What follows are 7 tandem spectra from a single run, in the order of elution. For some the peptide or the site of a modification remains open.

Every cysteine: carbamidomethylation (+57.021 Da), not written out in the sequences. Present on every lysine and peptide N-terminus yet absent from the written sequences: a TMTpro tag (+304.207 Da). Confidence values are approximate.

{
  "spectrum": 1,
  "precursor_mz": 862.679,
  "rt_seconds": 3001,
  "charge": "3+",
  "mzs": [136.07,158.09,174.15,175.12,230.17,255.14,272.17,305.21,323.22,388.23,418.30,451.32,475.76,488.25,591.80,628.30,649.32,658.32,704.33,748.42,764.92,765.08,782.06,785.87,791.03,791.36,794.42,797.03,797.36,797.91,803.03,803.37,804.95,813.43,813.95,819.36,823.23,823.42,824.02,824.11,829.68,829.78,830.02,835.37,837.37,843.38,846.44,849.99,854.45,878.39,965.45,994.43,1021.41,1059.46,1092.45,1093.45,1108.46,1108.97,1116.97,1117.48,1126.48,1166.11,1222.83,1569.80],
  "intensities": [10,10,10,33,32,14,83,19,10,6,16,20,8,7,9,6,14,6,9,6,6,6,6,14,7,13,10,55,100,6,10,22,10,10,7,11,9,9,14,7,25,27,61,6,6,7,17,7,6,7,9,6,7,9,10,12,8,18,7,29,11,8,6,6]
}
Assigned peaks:
* 175.12 = y1 +R
* 272.17 = y2 +P
* 488.25 = y4 +SE
* 418.30 = b1 +L
* 794.42 = b5
* 475.76 = b6^2+ +R
* 158.09 = y1-NH3
* 255.14 = y2-NH3
* 704.33 = y6-H3PO4
* 819.36 = y7-H3PO4
* 1021.41 = y9-H3PO4
* 1092.45 = y10-H3PO4
* 591.80 = b8-H3PO4^2+
* 649.32 = b9-H3PO4^2+
* 785.87 = b12-H3PO4^2+
* 843.38 = b13-H3PO4^2+
* 136.07 = imm(Y)
* 305.21 = tag ion
* 1093.45 = y10-H3PO4 isotope
Peptide call: LSSSDRYS(+79.97)DASDDS(+79.97)FSEPR with an M+1 precursor 0.85; LSSSDRYS(+79.97)DASDDSFS(+79.97)EPR with an M+1 precursor 0.05
Positional isomers that this scan does not fully resolve.
Modifications: phosphorylation on S8 and phosphorylation on S14

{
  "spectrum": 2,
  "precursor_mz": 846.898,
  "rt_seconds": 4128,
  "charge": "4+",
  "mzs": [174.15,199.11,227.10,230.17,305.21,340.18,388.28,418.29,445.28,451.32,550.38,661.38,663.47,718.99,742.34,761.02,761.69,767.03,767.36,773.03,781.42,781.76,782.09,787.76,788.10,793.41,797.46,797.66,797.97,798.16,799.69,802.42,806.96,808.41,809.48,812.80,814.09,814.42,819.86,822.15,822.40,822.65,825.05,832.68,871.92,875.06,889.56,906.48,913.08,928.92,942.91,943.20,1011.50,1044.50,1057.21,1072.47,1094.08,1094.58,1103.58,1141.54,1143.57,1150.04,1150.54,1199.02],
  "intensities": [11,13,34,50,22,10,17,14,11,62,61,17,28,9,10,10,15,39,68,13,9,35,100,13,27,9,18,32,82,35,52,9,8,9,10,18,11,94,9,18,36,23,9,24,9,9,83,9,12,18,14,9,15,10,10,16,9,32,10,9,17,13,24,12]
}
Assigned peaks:
* 451.32 = y1 +K
* 550.38 = y2 +V
* 663.47 = y3 +I
* 889.56 = y5 +PE
* 445.28 = y5^2+
* 418.29 = b1 +L
* 661.38 = b4 +GAD
* 1199.02 = b20-H3PO4^2+
* 822.15 = prec-H3PO4^4+
* 340.18 = int PEI
* 305.21 = tag ion
* 822.40 = prec-H3PO4^4+ isotope
* 822.65 = prec-H3PO4^4+ 2nd isotope
Peptide call: LGADES(+79.97)EEEGRRGS(+79.97)LSNAGDPEIVK with an M+1 precursor 0.45; LGADES(+79.97)EEEGRRGSLS(+79.97)NAGDPEIVK with an M+1 precursor 0.35
Positional isomers that this scan does not fully resolve.

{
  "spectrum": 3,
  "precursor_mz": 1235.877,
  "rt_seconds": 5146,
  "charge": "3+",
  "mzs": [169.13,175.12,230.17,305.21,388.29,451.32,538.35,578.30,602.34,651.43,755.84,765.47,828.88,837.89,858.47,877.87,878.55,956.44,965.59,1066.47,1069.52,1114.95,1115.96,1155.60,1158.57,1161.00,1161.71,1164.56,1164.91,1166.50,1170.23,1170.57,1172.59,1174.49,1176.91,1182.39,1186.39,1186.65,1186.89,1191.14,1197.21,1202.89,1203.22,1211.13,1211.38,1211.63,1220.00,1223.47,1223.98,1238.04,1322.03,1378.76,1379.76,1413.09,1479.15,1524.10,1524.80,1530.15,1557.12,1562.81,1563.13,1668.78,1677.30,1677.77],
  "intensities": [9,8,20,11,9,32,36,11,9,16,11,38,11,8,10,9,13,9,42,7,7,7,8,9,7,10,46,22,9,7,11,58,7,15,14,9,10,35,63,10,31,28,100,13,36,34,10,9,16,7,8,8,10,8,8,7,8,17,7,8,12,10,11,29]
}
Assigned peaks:
* 451.32 = y1 +K
* 538.35 = y2 +S
* 651.43 = y3 +L
* 765.47 = y4 +N
* 878.55 = y5 +I
* 965.59 = y6 +S
* 1161.71 = y8 +PV
* 1378.76 = y10 +GC
* 956.44 = b5
* 1069.52 = b6 +I
* 858.47 = b5-H3PO4
* 755.84 = b10-H3PO4^2+
* 877.87 = b12-H3PO4^2+
* 1114.95 = b16-H3PO4^2+
* 1223.47 = b18-H3PO4^2+
* 1202.89 = prec-H3PO4^3+
* 305.21 = tag ion
* 1203.22 = prec-H3PO4^3+ isotope
* 1223.98 = b18-H3PO4^2+ isotope
* 1379.76 = y10 isotope
Peptide call: NVRS(+79.97)DIS(+79.97)DQEEDEESEGCPVSINLSK with an M+1 precursor 0.90
Modifications: phosphorylation on S4 and phosphorylation on S7
Protein: Pericentriolar material 1 protein (PCM1, Q15154)

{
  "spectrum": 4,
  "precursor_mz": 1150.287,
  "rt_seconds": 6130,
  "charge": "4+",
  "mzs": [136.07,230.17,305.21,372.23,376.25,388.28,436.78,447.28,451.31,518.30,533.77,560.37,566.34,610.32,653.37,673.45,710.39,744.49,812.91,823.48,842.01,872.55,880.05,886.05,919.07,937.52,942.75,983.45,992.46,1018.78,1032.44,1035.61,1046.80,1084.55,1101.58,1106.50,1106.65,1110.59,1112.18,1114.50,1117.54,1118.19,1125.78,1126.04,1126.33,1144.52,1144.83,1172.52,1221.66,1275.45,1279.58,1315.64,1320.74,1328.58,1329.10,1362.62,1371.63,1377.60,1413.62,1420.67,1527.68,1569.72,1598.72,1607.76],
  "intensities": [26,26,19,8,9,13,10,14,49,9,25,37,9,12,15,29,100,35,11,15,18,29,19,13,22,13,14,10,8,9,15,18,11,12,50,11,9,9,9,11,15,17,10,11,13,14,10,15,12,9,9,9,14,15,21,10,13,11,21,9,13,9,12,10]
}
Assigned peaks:
* 451.31 = y1 +K
* 566.34 = y2 +D
* 653.37 = y3 +S
* 710.39 = y4 +G
* 823.48 = y5 +I
* 937.52 = y6 +N
* 1084.55 = y7 +M(+15.99)
* 376.25 = b1 +A
* 447.28 = b2 +A
* 560.37 = b3 +L
* 673.45 = b4 +L
* 744.49 = b5 +A
* 872.55 = b6 +Q
* 1035.61 = b7 +Y
* 1106.65 = b8 +A
* 1221.66 = b9 +D
* 1320.74 = b10 +V
* 533.77 = y7-H2O^2+
* 136.07 = imm(Y)
* 305.21 = tag ion
Peptide call: AALLAQYADVTDEEDEADEKDDS(+79.97)GATTM(+15.99)NIGSDK with an M+1 precursor 0.55; AALLAQYADVTDEEDEADEKDDSGAT(+79.97)TM(+15.99)NIGSDK with an M+1 precursor 0.20; AALLAQYADVTDEEDEADEKDDSGATT(+79.97)M(+15.99)NIGSDK with an M+1 precursor 0.15; AALLAQYADVT(+79.97)DEEDEADEKDDSGATTM(+15.99)NIGSDK with an M+1 precursor 0.10
Positional isomers that this scan does not fully resolve.
Protein: Coiled-coil domain-containing protein 43 (CCDC43, Q96MW1)

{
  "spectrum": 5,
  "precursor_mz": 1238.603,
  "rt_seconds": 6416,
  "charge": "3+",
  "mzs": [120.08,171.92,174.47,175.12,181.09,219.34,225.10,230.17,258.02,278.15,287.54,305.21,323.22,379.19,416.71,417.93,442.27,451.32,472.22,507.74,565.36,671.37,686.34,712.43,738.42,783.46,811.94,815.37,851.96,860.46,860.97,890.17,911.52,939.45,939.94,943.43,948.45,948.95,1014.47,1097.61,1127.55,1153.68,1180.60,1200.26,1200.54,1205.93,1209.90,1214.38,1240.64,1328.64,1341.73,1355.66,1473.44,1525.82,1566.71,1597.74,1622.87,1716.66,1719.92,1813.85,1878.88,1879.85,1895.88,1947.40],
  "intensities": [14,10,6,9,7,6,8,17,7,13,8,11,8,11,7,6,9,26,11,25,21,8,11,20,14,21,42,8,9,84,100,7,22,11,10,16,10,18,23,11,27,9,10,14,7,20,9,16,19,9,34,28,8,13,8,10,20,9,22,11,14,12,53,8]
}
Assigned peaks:
* 451.32 = y1 +K
* 565.36 = y2 +N
* 712.43 = y3 +F
* 783.46 = y4 +A
* 911.52 = y5 +Q
* 1097.61 = y7 +SV
* 1341.73 = y9 +PF
* 671.37 = y9^2+
* 1525.82 = y11 +PS
* 1622.87 = y12 +P
* 811.94 = y12^2+
* 1719.92 = y13 +P
* 860.46 = y13^2+
* 442.27 = b1 +H
* 686.34 = b3 +ED
* 815.37 = b4 +E
* 943.43 = b5 +Q
* 472.22 = b5^2+
* 1014.47 = b6 +A
* 507.74 = b6^2+
* 1127.55 = b7 +L
* 1240.64 = b8 +L
* 1355.66 = b9 +D
* 1895.88 = b14-H3PO4
* 948.45 = b14-H3PO4^2+
* 379.19 = int PPPS
* 120.08 = imm(F)
* 305.21 = tag ion
* 860.97 = y13^2+ isotope
* 948.95 = b14-H3PO4^2+ isotope
Peptide call: HEDEQALLDQNS(+79.97)QTPPPSPFSVQAFNK with an M+1 precursor 0.60; HEDEQALLDQNSQT(+79.97)PPPSPFSVQAFNK with an M+1 precursor 0.40
Positional isomers that this scan does not fully resolve.
Protein: E3 ubiquitin-protein ligase MYCBP2 (MYCBP2, O75592)

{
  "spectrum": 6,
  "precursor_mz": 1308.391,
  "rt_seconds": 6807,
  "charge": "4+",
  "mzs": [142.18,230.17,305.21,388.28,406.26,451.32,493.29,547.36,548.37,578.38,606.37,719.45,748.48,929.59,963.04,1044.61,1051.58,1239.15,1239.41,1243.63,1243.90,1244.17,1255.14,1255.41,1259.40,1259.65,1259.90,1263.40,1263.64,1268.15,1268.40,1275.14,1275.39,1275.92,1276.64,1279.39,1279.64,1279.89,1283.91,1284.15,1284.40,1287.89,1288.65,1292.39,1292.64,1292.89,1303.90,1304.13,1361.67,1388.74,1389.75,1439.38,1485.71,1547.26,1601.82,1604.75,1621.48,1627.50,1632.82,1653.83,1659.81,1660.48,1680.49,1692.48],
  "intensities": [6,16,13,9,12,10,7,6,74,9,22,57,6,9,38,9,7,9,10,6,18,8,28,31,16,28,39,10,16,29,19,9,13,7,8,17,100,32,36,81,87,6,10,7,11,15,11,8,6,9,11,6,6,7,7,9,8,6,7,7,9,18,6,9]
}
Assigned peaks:
* 451.32 = y1 +K
* 548.37 = y2 +P
* 748.48 = y4 +SL
* 1051.58 = y7 +SSE
* 963.04 = y12^2+
* 406.26 = b1 +T
* 493.29 = b2 +S
* 606.37 = b3 +L
* 719.45 = b4 +L
* 929.59 = b6 +PI
* 1044.61 = b7 +D
* 1601.82 = b12
* 1268.15 = b17-NH3^2+
* 1604.75 = b23-H3PO4^2+
* 578.38 = a3
* 1304.13 = prec-NH3^4+
* 305.21 = tag ion
Peptide call: TSLLPIDETN(+0.98)PDLEEKM(+15.99)ES(+79.97)SFGS(+79.97)PSKQESSESLPK 0.25; TSLLPIDETNPDLEEKM(+15.99)ES(+79.97)SFGS(+79.97)PSKQESSESLPK with an M+1 precursor 0.25; TSLLPIDETNPDLEEKM(+15.99)ESS(+79.97)FGS(+79.97)PSKQESSESLPK with an M+1 precursor 0.20; TSLLPIDET(+79.97)NPDLEEKM(+15.99)ESSFGS(+79.97)PSKQESSESLPK with an M+1 precursor 0.10

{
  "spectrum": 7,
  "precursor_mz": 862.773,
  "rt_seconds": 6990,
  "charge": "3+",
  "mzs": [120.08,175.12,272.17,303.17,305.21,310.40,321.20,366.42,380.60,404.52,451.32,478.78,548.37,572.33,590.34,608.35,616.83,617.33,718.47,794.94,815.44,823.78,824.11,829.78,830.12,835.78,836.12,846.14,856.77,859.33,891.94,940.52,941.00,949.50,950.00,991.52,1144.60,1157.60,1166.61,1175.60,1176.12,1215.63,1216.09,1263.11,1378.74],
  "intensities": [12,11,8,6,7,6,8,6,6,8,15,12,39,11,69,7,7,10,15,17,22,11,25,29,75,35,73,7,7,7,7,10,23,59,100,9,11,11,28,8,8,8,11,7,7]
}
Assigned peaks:
* 175.12 = y1 +R
* 272.17 = y2 +P
* 478.78 = y9^2+
* 616.83 = y11^2+ +FE
* 794.94 = y15^2+
* 949.50 = y18^2+ +PPD
* 1215.63 = y11-NH3
* 941.00 = y18-NH3^2+
* 590.34 = b3-H3PO4
* 829.78 = prec-H3PO4^3+
* 856.77 = prec-NH3^3+
* 120.08 = imm(F)
* 305.21 = tag ion
* 617.33 = y11^2+ isotope
* 830.12 = prec-H3PO4^3+ isotope
* 950.00 = y18^2+ isotope
Peptide call: TTT(+79.97)PPDSGVLFEGLGISTRPR with an M+1 precursor 0.70; T(+79.97)TTPPDSGVLFEGLGISTRPR with an M+1 precursor 0.10; TT(+79.97)TPPDSGVLFEGLGISTRPR with an M+1 precursor 0.05
Positional isomers that this scan does not fully resolve.
Protein: E3 ubiquitin-protein ligase Topors (TOPORS, Q9NS56)

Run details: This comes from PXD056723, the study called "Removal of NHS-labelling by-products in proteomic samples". Species listed for the study: Homo sapiens and Bos taurus. The study develops a post-labelling treatment to reverse over-labelling of serine, threonine and tyrosine residues by NHS-ester isobaric (TMT) reagents, aiming to improve identification and quantitation. A BSA/casein digest was treated with methanol, ammonium hydroxide, hydroxylamine or methylamine, and TMTpro-labelled Expi293 human cell peptides were quenched with Tris, hydroxylamine or methylamine, then pooled and phospho-enriched to test compatibility with phosphopeptides. Recorded for this sample: strain: Expi293; material: cell line tryptic peptides; treatment: pooled quench conditions; extract: phosphopeptide enriched (Zr IMAC); pooled channels: Tris, hydroxylamine, methylamine quench. The protein sample was treated with trypsin for digestion. Spectra were recorded on Orbitrap Ascend using HCD fragmentation.